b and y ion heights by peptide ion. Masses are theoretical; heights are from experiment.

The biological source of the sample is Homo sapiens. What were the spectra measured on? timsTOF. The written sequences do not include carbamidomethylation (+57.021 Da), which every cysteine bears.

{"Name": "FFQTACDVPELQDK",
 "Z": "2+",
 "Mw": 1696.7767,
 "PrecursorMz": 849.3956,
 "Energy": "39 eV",
 "mz": [262.140, 295.144, 390.198, 423.203, 503.282, 524.250, 595.287, 729.378, 755.318, 828.446, 870.345, 943.473, 969.413, 1103.504, 1174.541, 1195.509, 1275.589, 1403.647],
 "intensity": [61, 100, 18, 32, 42, 44, 24, 63, 19, 77, 58, 41, 52, 49, 19, 16, 76, 25],
 "ann": ["y2", "b2", "y3", "b3", "y4", "b4", "b5", "y6", "b6", "y7", "b7", "y8", "b8", "y9", "y10", "b10", "y11", "y12"]}

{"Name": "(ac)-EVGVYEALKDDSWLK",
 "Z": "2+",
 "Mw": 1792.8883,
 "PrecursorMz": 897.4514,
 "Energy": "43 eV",
 "mz": [328.150, 427.219, 533.308, 590.282, 648.335, 719.325, 790.362, 891.457, 903.446, 1004.541, 1075.578, 1204.621, 1261.595, 1348.627, 1367.684, 1523.774],
 "intensity": [85, 100, 68, 52, 68, 38, 34, 29, 84, 78, 52, 35, 63, 21, 75, 22],
 "ann": ["b3", "b4", "y4", "b5", "y5", "b6", "b7", "y7", "b8", "y8", "y9", "y10", "b11", "b12", "y11", "y13"]}

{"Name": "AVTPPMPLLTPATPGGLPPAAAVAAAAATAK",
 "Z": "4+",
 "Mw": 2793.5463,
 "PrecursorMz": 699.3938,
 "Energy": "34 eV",
 "mz": [272.160, 319.198, 390.235, 461.272, 466.266, 493.785, 532.309, 542.311, 590.838, 597.307, 603.346, 674.383, 694.359, 752.928, 773.452, 807.443, 838.970, 844.489, 887.497, 915.526, 986.563, 1021.575, 1083.616, 1180.668, 1290.713],
 "intensity": [17, 29, 36, 31, 35, 41, 17, 30, 100, 83, 18, 80, 18, 53, 36, 12, 41, 61, 42, 39, 39, 20, 29, 11, 37],
 "ann": ["b3", "y3", "y4", "y5", "b5", "y12 2+", "y6", "y13 2+", "y14 2+", "b6", "y7", "y8", "b7", "y18 2+", "y9", "b8", "y20 2+", "y10", "y21 2+", "y11", "y12", "b10", "y13", "y14", "b13"]}

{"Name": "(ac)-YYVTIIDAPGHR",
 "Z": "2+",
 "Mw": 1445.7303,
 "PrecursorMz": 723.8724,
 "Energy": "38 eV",
 "mz": [312.178, 369.145, 369.199, 466.252, 468.213, 537.289, 569.261, 652.316, 682.345, 765.400, 795.429, 878.484, 910.456, 979.532, 981.493, 1078.546, 1078.600, 1135.567, 1241.664, 1272.626],
 "intensity": [5, 80, 1, 39, 27, 49, 32, 74, 7, 100, 3, 40, 4, 92, 3, 2, 39, 2, 3, 3],
 "ann": ["y2", "b2", "y3", "y4", "b3", "y5", "b4", "y6", "b5", "y7", "b6", "y8", "b7", "y9", "b8", "b9", "y10", "b10", "y11", "b11"]}

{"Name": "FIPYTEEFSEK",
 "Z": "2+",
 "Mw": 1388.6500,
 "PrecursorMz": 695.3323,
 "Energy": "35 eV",
 "mz": [276.155, 363.187, 510.256, 639.298, 751.366, 768.341, 869.389, 1027.477, 1032.452, 1114.509, 1129.505, 1242.589],
 "intensity": [46, 38, 36, 45, 32, 23, 100, 35, 29, 19, 98, 19],
 "ann": ["y2", "y3", "y4", "y5", "b6", "y6", "y7", "b8", "y8", "b9", "y9", "y10"]}

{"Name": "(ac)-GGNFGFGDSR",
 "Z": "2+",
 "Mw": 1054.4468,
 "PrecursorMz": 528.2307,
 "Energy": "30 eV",
 "mz": [262.151, 271.104, 377.178, 418.172, 434.199, 475.194, 581.268, 638.289, 785.358, 899.401],
 "intensity": [28, 17, 9, 11, 22, 6, 16, 100, 30, 6],
 "ann": ["y2", "b3", "y3", "b4", "y4", "b5", "y5", "y6", "y7", "y8"]}

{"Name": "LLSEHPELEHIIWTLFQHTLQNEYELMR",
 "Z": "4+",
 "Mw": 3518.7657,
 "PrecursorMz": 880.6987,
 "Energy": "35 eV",
 "mz": [580.309, 593.299, 649.841, 806.404, 840.392, 854.909, 919.488, 961.975, 1082.494, 1111.557, 1112.581, 1185.590, 1195.578],
 "intensity": [68, 71, 67, 36, 96, 59, 62, 32, 94, 63, 51, 100, 61],
 "ann": ["b5", "b10 2+", "b11 2+", "b7", "y6", "y13 2+", "b8", "y15 2+", "y8", "y17 2+", "b18 2+", "b10", "y9"]}

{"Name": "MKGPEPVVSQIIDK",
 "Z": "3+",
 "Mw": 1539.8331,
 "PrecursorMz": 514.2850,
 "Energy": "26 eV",
 "mz": [262.140, 320.660, 401.737, 463.244, 488.308, 499.798, 543.260, 616.366, 641.356, 703.398, 705.404, 739.381, 802.467, 838.449],
 "intensity": [52, 68, 99, 74, 61, 100, 21, 21, 66, 80, 67, 31, 95, 61],
 "ann": ["y2", "b6 2+", "y7 2+", "b9 2+", "y4", "y9 2+", "b5", "y5", "y12 2+", "y6", "y13 2+", "b7", "y7", "b8"]}

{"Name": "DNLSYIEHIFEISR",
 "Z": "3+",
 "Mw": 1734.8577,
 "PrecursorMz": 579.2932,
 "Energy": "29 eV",
 "mz": [230.077, 262.151, 343.161, 375.235, 451.248, 504.278, 515.769, 572.311, 651.346, 653.843, 697.359, 753.901, 764.430, 901.489, 972.442, 1030.532, 1143.616],
 "intensity": [43, 63, 90, 44, 84, 93, 74, 60, 79, 99, 100, 82, 45, 59, 23, 48, 74],
 "ann": ["b2", "y2", "b3", "y3", "y7 2+", "y4", "y8 2+", "y9 2+", "y5", "y10 2+", "y11 2+", "y12 2+", "y6", "y7", "b8", "y8", "y9"]}

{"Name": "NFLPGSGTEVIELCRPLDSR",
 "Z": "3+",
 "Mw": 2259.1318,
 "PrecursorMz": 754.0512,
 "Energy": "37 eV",
 "mz": [262.119, 294.161, 375.203, 377.178, 490.262, 529.277, 573.290, 587.315, 673.330, 743.416, 837.419, 943.475, 1000.001, 1000.018, 1145.573],
 "intensity": [98, 14, 12, 14, 11, 7, 13, 7, 12, 10, 14, 100, 26, 31, 7],
 "ann": ["b2", "y5 2+", "b3", "y3", "y4", "b5", "y9 2+", "y5", "b7", "y6", "b15 2+", "y17 2+", "b18 2+", "y18 2+", "y9"]}

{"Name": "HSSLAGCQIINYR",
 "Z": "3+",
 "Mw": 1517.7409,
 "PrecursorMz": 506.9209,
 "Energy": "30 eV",
 "mz": [225.098, 277.140, 312.130, 338.182, 357.155, 425.214, 452.225, 483.745, 496.251, 553.273, 565.309, 678.393, 691.348, 713.304, 806.452, 841.362, 954.446, 966.483, 1023.504, 1067.530],
 "intensity": [12, 12, 6, 9, 9, 24, 76, 8, 23, 19, 100, 40, 7, 13, 10, 11, 15, 6, 4, 4],
 "ann": ["b2", "b6 2+", "b3", "y2", "b7 2+", "b4", "y3", "y7 2+", "b5", "b6", "y4", "y5", "y12 2+", "b7", "y6", "b8", "b9", "y7", "y8", "b10"]}